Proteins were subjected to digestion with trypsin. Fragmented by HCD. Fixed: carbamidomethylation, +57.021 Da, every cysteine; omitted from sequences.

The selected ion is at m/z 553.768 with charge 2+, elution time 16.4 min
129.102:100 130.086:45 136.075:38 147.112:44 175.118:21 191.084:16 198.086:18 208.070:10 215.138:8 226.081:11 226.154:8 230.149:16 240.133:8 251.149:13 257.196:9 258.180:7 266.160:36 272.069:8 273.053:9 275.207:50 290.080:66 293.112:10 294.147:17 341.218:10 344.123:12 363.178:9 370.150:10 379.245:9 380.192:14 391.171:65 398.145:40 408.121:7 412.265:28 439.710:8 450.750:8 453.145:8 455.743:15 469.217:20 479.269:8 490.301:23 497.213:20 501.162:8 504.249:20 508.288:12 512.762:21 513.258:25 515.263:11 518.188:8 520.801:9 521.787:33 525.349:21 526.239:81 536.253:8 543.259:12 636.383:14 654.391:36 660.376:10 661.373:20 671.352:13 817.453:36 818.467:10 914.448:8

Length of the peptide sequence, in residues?
The peptide has 8 residues.

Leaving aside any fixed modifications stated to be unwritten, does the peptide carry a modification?
Yes, the peptide bears carbamylation on the N-terminus and deamidation on N1.

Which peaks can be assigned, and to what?
129.102 (y1-H2O), 130.086 (y1-NH3), 136.075 (Imm-Y), 147.112 (y1), 257.196 (y2-H2O), 258.180 (y2-NH3), 272.069 (b2-H2O), 273.053 (b2-NH3), 275.207 (y2), 290.080 (b2), 379.245 (internal LHK), 380.192 (internal ELH), 412.265 (y3), 453.145 (b3), 508.288 (internal ELHK), 525.349 (y4), 636.383 (y5-H2O), 654.391 (y5), 817.453 (y6)

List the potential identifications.
[Carbamyl]-N[Deamidated]MYELHKK (confidence 0.99)

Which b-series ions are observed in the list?
b2 and b3.

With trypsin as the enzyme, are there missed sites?
1 (after K7).

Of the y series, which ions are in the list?
y1, y2, y3, y4, y5 and y6.

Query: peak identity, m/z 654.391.
The peak at m/z 654.391 belongs to y5, i.e. the last 5 residues (ELHKK), charge 1+.